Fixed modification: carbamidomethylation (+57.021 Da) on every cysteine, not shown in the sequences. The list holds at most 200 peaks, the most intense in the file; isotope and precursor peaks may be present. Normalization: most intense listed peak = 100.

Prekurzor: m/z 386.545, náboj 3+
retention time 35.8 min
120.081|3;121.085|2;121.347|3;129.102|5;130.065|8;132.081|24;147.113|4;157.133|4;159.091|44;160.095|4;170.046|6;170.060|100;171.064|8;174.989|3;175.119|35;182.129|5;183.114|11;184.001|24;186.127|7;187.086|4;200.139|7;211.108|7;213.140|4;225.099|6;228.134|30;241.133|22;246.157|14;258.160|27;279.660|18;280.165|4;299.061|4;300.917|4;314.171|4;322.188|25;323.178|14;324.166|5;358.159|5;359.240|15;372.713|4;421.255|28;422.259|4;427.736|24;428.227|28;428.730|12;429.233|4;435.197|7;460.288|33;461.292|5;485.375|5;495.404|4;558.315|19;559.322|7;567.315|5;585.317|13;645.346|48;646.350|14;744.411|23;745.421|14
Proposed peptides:
1. WVQVSHVFR	99%
Theoretical neutral mass: 1156.6142 Da
Matched intensity: 55%
Bond coverage: 6 of 8
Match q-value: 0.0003
Protein's organism: Homo sapiens
Marked peaks: {"120.081": "imm(F)", "159.091": "imm(W)", "160.095": "imm(W) M+1", "175.119": "y1", "200.139": "internal VQ-CO", "225.099": "internal SH", "228.134": "internal VQ", "258.160": "a2", "279.660": "y4++", "280.165": "y4++ M+1", "314.171": "y5-H2O++", "322.188": "y2", "323.178": "y5++", "324.166": "internal VSH", "372.713": "y6++", "421.255": "y3", "422.259": "y3 M+1", "427.736": "y7-H2O++", "428.227": "y7-NH3++", "428.730": "y7-NH3++ M+1", "429.233": "y7-NH3++ M+2", "558.315": "y4", "559.322": "y4 M+1", "645.346": "y5", "646.350": "y5 M+1", "744.411": "y6", "745.421": "y6 M+1"}

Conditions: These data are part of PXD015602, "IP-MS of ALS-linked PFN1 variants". This sample is of Homo sapiens origin. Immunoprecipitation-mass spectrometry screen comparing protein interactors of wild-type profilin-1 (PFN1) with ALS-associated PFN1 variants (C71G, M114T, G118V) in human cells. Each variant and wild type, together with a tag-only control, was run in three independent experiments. Recorded for this sample: extract: immunoprecipitation of PFN1. Peptides were produced with trypsin as the protease. Fragmentation by HCD; spectra measured on Q Exactive.